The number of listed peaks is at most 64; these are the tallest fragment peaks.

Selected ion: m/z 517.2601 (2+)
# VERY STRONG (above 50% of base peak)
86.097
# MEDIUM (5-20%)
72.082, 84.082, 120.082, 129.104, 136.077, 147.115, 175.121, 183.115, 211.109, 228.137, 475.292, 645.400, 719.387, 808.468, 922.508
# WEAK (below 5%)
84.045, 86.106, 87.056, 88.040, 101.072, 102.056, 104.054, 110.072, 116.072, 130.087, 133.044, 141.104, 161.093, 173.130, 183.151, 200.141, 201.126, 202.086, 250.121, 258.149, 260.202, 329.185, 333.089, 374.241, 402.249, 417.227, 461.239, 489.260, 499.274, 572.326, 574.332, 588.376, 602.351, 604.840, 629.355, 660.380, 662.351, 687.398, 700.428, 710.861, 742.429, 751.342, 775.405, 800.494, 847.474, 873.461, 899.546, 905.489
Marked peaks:
mz,ion
147.115,y1 +K
260.202,y2 +L
374.241,y3 +N
489.260,y4 +D
602.351,y5 +L
873.461,y8 +GDV
333.089,b3 +C[+57.0215]GD
129.104,y1-H2O
130.087,y1-NH3
133.044,a1
72.082,immonium V
84.082,immonium K-NH3
86.097,immonium L/I
87.056,immonium N
88.040,immonium D
Peptide call: C[+57.0215]GDVLDNLK
Match confidence: fairly high
Alternative assignments: none in contention
Formula: C42H72N12O16S; Precursor error: +14.2 ppm; Matched intensity: 49%; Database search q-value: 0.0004; Measured neutral mass: 1032.506 Da; Cleavage: one end was not made by the enzyme

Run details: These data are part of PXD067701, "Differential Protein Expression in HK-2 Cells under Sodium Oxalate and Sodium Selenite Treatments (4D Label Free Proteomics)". The sample is from Homo sapiens. The sample: strain: HK-2; material: cells. Enzymatic digestion was performed using trypsin. These are HCD spectra acquired on Q Exactive.